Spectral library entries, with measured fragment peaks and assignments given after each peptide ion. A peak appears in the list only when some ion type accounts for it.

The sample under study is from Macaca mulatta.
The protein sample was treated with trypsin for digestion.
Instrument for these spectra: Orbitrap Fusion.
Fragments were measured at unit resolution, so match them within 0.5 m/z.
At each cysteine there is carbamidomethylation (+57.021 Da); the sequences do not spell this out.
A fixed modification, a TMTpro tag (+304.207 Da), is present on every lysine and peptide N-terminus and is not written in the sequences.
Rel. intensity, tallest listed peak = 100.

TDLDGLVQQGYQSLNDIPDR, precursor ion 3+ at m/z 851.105
(1082.99 100) b(17)(2+) / (387.21 97) y(3) / (1018.47 38) b(7) / (919.44 32) b(6) / (903.02 18) b(14)-H2O(2+) / (1019.46 17) b(7) 13C / (1026.42 15) b(16)(2+) / (388.15 15) y(3) 13C /
(1073.98 12) y(19)(2+) or b(17)-H2O(2+) / (729.29 11) y(6) / (615.32 11) y(5) / (968.93 10) b(15)(2+) / (912.35 10) y(8)-NH3 or b(14)(2+) / (1494.63 10) b(11) / (1277.52 9) y(11)
Reliability: 99%